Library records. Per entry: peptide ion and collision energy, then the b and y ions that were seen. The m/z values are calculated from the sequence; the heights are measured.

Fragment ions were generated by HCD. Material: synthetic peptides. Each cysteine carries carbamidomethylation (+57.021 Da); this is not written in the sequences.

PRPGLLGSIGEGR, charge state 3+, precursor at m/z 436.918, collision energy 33
418.204;1000 (y(4))
521.319;585 (b(5))
675.342;462 (y(7))
232.140;289 (y(2))
175.119;244 (y(1))
531.289;198 (y(5))
691.425;184 (b(7))
254.161;181 (b(2))
618.321;155 (y(6))
778.457;130 (b(8))
408.235;119 (b(4))
634.404;113 (b(6))
346.216;62 (b(7)++)
361.183;60 (y(3))
788.426;39 (y(8))
261.163;36 (b(5)++)
389.732;29 (b(8)++)
266.148;27 (y(5)++)
317.705;20 (b(6)++)
204.621;11 (b(4)++)
309.664;5 (y(6)++)
181.095;5 (y(3)++)

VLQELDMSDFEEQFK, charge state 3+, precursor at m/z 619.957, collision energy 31
680.325;1000 (y(5))
942.420;708 (y(7))
698.372;602 (b(6))
551.282;554 (y(4))
147.113;533 (y(1))
1029.452;500 (y(8))
294.181;500 (y(2))
470.261;456 (b(4))
422.240;306 (y(3))
583.345;245 (b(5))
213.160;226 (b(2))
827.393;219 (y(6))
341.218;207 (b(3))
829.412;80 (b(7))
471.714;45 (y(7)++)
414.200;40 (y(6)++)
1160.493;26 (y(9))

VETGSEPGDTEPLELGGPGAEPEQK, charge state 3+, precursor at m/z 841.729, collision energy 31
501.267;1000 (y(4))
969.464;768 (y(10))
428.214;553 (y(8)++)
758.368;346 (y(7))
855.421;326 (y(8))
229.118;320 (b(2))
1082.548;316 (y(11))
1102.453;239 (b(11))
147.113;232 (y(1))
912.437;195 (y(18)++)
912.442;195 (y(9))
275.171;192 (y(2))
603.262;186 (b(6))
630.309;175 (y(5))
960.963;147 (y(19)++)
701.346;127 (y(6))
1097.511;83 (y(22)++)
1211.590;75 (y(12))
757.336;63 (b(8))
541.777;54 (y(11)++)
711.367;51 (y(14)++)
1441.633;43 (b(14))
973.411;39 (b(10))
330.166;39 (b(3))
775.888;32 (y(15)++)
474.219;32 (b(5))
872.363;25 (b(9))
456.725;20 (y(9)++)
1199.506;12 (b(12))
379.688;10 (y(7)++)
1324.674;8 (y(13))

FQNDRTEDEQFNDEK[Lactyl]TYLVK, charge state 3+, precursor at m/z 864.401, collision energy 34
1135.465;1000 (b(9))
1006.422;839 (b(8))
147.113;773 (y(1))
1181.605;716 (y(9))
1263.524;704 (b(10))
276.134;586 (b(2))
623.376;538 (y(5))
246.181;479 (y(2))
1067.562;464 (y(8))
823.492;427 (y(6))
522.329;367 (y(4))
359.265;360 (y(3))
952.535;346 (y(7))
1328.673;337 (y(10))
891.396;333 (b(7))
568.236;209 (b(9)++)
1158.535;160 (y(18)++)
503.715;153 (b(8)++)
1410.592;149 (b(11))
632.265;128 (b(10)++)
661.305;106 (b(5))
762.353;96 (b(6))
1639.662;82 (b(13))
705.800;79 (b(11)++)
1101.513;70 (y(17)++)
390.177;69 (b(3))
505.204;59 (b(4))

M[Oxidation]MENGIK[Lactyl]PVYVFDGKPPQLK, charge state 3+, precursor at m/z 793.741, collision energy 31
147.113;1000 (y(1))
582.361;686 (y(5))
1029.573;406 (y(9))
744.417;323 (y(13)++)
279.083;311 (b(2))
646.356;252 (y(11)++)
1487.826;228 (y(13))
882.504;200 (y(8))
1291.704;181 (y(11))
844.475;164 (y(14)++)
767.477;156 (y(7))
1128.641;155 (y(10))
749.359;148 (b(12)++)
515.290;83 (y(9)++)
989.443;82 (b(8))
260.197;77 (y(2))
892.390;74 (b(7))
408.126;69 (b(3))
692.274;67 (b(6))
579.190;64 (b(5))
1088.511;62 (b(9))
986.549;55 (y(17)++)
495.225;54 (b(8)++)
441.756;38 (y(8)++)
1390.773;31 (y(12))
695.890;31 (y(12)++)
564.824;25 (y(10)++)
446.699;22 (b(7)++)
1687.942;18 (y(14))
710.456;16 (y(6))
544.759;15 (b(9)++)
388.255;10 (y(3))
485.308;9 (y(4))
899.431;7 (b(15)++)

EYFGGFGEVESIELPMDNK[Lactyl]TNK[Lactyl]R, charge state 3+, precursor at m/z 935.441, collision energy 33
1247.605;1000 (y(9))
624.306;348 (y(9)++)
1019.512;224 (y(7))
904.485;198 (y(6))
590.326;182 (y(4))
1150.552;156 (y(8))
1360.689;96 (y(10))
489.278;78 (y(3))
175.119;77 (y(1))
887.357;74 (b(8))
790.442;70 (y(5))
986.425;69 (b(9))
1489.732;66 (y(11))
293.113;61 (b(2))
375.235;49 (y(2))
1115.468;48 (b(10))
680.848;43 (y(10)++)
1202.500;38 (b(11))
701.293;35 (b(6))
758.314;19 (b(7))
1444.627;16 (b(13))
554.225;15 (b(5))
440.182;15 (b(3))
1689.848;12 (y(13))
1052.515;11 (y(17)++)
395.725;7 (y(5)++)

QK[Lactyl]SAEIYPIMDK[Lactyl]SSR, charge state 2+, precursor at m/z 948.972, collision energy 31
1005.503;1000 (y(8))
1168.567;615 (y(9))
175.119;457 (y(1))
329.182;318 (b(2))
1568.762;299 (y(13))
549.299;288 (y(4))
1281.651;265 (y(10))
416.214;154 (b(3))
795.367;140 (y(6))
616.294;122 (b(5))
1410.693;109 (y(11))
1481.730;105 (y(12))
584.787;94 (y(9)++)
664.326;73 (y(5))
262.151;67 (y(2))
503.255;55 (y(8)++)
908.451;51 (y(7))
487.251;50 (b(4))
349.183;43 (y(3))
729.378;32 (b(6))
495.251;17 (b(8)++)
1233.618;13 (b(10))
1768.879;7 (y(14))
884.943;4 (y(14)++)
818.400;3 (b(13)++)

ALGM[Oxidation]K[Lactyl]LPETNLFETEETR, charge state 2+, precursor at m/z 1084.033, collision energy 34
1465.681;1000 (y(12))
175.119;245 (y(1))
589.301;110 (b(5))
1024.495;108 (y(8))
276.167;102 (y(2))
242.150;91 (b(3))
389.185;71 (b(4))

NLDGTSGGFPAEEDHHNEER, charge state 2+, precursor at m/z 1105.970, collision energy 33
343.161;1000 (b(3))
1390.576;676 (b(14))
175.119;478 (y(1))
228.134;196 (b(2))
1017.464;168 (b(11))

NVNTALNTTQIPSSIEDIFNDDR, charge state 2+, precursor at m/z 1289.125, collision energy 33
1407.639;1000 (y(12))
175.119;245 (y(1))
290.146;223 (y(2))
779.368;215 (y(6))
1520.723;148 (y(13))
214.119;130 (b(2))
666.284;110 (y(5))
500.246;91 (b(5))
1023.438;84 (y(8))
1749.829;73 (y(15))
429.209;72 (b(4))
613.330;58 (b(6))
1850.877;52 (y(16))
894.395;51 (y(7))
519.216;46 (y(4))
1310.586;44 (y(11))
1648.781;42 (y(14))
1964.920;38 (y(17))
1136.522;36 (y(9))
328.162;35 (b(3))

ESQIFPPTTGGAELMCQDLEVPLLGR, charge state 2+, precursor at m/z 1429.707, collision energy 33
555.361;1000 (y(5))
345.140;525 (b(3))
1127.564;441 (y(21)++)
1430.713;375 (y(12))
654.430;291 (y(6))
896.556;228 (y(8))
175.119;216 (y(1))
458.225;163 (b(4))
232.140;158 (y(2))
345.224;144 (y(3))
1299.673;135 (y(11))
783.472;105 (y(7))
1139.642;76 (y(10))
1672.840;73 (y(14))
1543.797;72 (y(13))
217.082;50 (b(2))

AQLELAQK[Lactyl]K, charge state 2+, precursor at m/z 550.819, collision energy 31
200.103;1000 (b(2))
901.535;429 (y(7))
788.451;339 (y(6))
546.325;297 (y(4))
659.409;291 (y(5))
347.229;224 (y(2))
313.187;174 (b(3))
147.113;90 (y(1))
475.287;70 (y(3))
442.230;69 (b(4))
555.314;26 (b(5))
330.208;7 (y(5)++)
626.351;7 (b(6))
451.271;3 (y(7)++)
954.525;2 (b(8))
1029.594;1 (y(8))

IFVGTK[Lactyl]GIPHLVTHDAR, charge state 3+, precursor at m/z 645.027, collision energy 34
1045.554;1000 (y(9))
261.160;455 (b(2))
246.156;448 (y(2))
787.426;253 (y(14)++)
523.281;236 (y(9)++)
599.290;178 (y(5))
811.442;171 (y(7))
698.358;167 (y(6))
836.960;147 (y(15)++)
1215.659;120 (y(11))
608.333;74 (y(11)++)
708.391;71 (y(12)++)
948.501;66 (y(8))
175.119;64 (y(1))
474.754;58 (y(8)++)
498.242;51 (y(4))
758.915;41 (y(13)++)
910.494;39 (y(16)++)
361.183;39 (y(3))
1158.638;31 (y(10))
360.228;18 (b(3))
579.823;14 (y(10)++)
1415.775;10 (y(12))
518.297;10 (b(5))
775.435;10 (b(7))
1573.844;10 (y(14))
718.413;10 (b(6))
718.419;10 (b(13)++)
417.250;9 (b(4))

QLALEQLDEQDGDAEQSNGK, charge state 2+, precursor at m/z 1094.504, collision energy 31
313.187;1000 (b(3))
405.209;694 (y(4))
1505.635;533 (y(14))
242.150;508 (b(2))
905.396;443 (y(9))
733.348;342 (y(7))
147.113;285 (y(1))
1392.551;249 (y(13))
1020.423;242 (y(10))
204.134;212 (y(2))
1277.524;207 (y(12))
533.268;192 (y(5))
1875.820;174 (y(17))
318.177;124 (y(3))
426.271;96 (b(4))
848.374;76 (y(8))
1633.694;72 (y(15))
1283.611;69 (b(11))
555.314;61 (b(5))
1762.736;58 (y(16))
1148.481;56 (y(11))
938.414;37 (y(17)++)
662.310;25 (y(6))